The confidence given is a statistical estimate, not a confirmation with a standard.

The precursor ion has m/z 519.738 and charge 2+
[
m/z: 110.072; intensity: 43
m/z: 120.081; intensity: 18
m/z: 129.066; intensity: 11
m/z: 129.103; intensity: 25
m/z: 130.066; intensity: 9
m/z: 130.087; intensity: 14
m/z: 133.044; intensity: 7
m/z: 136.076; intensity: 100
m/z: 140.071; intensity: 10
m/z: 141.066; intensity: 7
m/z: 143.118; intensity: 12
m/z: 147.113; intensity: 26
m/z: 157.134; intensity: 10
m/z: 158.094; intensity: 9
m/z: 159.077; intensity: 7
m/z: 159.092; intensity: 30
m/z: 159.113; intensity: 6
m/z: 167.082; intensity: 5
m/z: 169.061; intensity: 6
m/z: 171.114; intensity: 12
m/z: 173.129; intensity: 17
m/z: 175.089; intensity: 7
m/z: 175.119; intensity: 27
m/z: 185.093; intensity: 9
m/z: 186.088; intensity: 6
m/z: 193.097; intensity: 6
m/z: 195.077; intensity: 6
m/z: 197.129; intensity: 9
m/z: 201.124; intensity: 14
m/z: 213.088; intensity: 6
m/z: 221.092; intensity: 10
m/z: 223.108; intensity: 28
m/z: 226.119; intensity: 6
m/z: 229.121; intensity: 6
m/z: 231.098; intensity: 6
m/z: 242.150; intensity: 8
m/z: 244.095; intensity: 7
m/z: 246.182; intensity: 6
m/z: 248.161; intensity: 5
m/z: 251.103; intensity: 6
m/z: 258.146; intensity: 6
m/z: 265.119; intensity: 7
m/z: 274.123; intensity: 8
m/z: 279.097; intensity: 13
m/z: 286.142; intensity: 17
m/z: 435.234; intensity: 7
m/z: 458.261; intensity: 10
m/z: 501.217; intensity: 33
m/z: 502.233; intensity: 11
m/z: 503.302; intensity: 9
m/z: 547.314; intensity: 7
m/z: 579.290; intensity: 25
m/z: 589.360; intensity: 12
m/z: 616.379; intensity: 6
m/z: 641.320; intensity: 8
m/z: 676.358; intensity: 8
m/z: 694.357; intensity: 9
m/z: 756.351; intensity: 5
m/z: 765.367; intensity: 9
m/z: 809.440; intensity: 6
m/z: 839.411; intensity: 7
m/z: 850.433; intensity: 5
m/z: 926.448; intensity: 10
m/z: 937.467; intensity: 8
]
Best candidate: ASDWGSPYR
Estimated confidence: 0.98
Intensity explained: 27%
Bond coverage: 5 of 8
Protein: Protocadherin Fat 3 (FAT3, Q8TDW7)
Taxon: Homo sapiens
Order not fixed by the main ion series: A1-S2, G5-S6, P7-Y8
Ions assigned:
imm(Y): 136.076
imm(W): 159.092
y1: 175.119
y5: 579.290
y1-NH3: 158.094
y6: 765.367
b2-H2O: 141.066
b2: 159.077
y3: 435.234

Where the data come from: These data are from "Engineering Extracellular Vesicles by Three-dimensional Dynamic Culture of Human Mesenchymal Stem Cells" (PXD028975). The sample was prepared from Homo sapiens. Conditions of this sample: strain: primary bone marrow mesenchymal stem cells; material: extracellular vesicles from conditioned medium; treatment: 3D dynamic aggregate culture; medium: alpha-MEM with 10% EV-depleted fetal bovine serum; extract: PEG precipitation, S-trap digest, high pH reversed-phase fractionation. Protease: trypsin. The data come from Q Exactive HF.